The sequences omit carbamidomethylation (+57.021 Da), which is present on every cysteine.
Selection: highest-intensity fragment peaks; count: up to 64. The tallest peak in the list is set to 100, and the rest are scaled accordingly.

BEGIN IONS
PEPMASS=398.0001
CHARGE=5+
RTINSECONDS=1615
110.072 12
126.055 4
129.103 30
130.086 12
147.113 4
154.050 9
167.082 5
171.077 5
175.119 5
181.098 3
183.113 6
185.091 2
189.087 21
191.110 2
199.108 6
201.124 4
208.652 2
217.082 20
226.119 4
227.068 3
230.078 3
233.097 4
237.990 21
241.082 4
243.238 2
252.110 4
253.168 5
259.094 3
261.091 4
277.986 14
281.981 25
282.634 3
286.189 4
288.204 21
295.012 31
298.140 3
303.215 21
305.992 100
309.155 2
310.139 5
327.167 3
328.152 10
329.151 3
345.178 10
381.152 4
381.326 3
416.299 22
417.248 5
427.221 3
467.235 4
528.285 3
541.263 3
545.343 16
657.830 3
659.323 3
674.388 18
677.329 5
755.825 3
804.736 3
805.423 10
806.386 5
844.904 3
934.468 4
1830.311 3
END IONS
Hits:
1) KSEVNDKNHEMEEIRK	99%
Mods: none | Theoretical neutral mass: 1984.9636 Da | Share of listed intensity explained: 33% | Cleavages seen: 8 of 15 | Precursor neutral mass: 1984.964 Da | Order not fixed by the main ion series: K1-E3, V4-H9
Explained peaks: 110.07 (H immonium) | 129.10 (y_1-18) | 130.09 (y_1-17) | 147.11 (y_1) | 199.11 (b_2-17) | 208.65 (y_3(2+)) | 286.19 (y_2-17) | 303.22 (y_2) | 327.17 (b_3-18) | 328.15 (b_3-17) | 345.18 (b_3) | 381.15 (internal NHE) | 416.30 (y_3) | 427.22 (b_4-17) | 541.26 (b_5-17) | 545.34 (y_4) | 674.39 (y_5) | 805.42 (y_6) | 934.47 (y_7)

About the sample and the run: organism=Homo sapiens. The proteins had been digested by trypsin. The method of fragmentation was HCD.